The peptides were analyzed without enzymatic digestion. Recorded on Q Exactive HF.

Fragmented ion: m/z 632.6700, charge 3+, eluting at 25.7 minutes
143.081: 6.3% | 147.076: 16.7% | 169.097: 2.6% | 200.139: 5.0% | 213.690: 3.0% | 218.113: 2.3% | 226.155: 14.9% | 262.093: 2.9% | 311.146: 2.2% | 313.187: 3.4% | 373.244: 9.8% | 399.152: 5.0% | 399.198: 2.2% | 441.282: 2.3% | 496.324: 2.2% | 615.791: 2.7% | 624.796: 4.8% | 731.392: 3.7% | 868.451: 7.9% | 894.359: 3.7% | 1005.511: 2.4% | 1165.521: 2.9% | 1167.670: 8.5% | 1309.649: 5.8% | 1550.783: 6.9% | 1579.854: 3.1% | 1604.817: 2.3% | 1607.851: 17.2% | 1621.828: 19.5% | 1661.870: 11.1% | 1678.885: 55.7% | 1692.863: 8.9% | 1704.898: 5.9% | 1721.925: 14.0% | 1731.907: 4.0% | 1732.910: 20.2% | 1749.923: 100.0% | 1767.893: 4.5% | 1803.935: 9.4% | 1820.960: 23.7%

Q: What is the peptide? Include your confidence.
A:
#1 KPSKPKTNMKHMAGAAAAG (99%)

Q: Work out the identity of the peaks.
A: 147.076 -> y2 +AG, 218.113 -> y3 +A, 615.791 -> y13²⁺, 1767.893 -> y18, 226.155 -> b2 +KP, 313.187 -> b3 +S, 441.282 -> b4 +K, 1607.851 -> b15, 1678.885 -> b16 +A, 1749.923 -> b17 +A, 1820.960 -> b18 +A, 731.392 -> b13-H2O²⁺, 1661.870 -> b16-NH3, 1731.907 -> b17-H2O, 1732.910 -> b17-NH3, 1803.935 -> b18-NH3, 1579.854 -> a15, 1721.925 -> a17, 143.081 -> AA internal

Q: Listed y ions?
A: y2, y3, y13 and y18.

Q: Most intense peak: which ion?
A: m/z 1749.923 is due to b17, that is, the first 17 residues (KPSKPKTNMKHMAGAAA), charge 1+.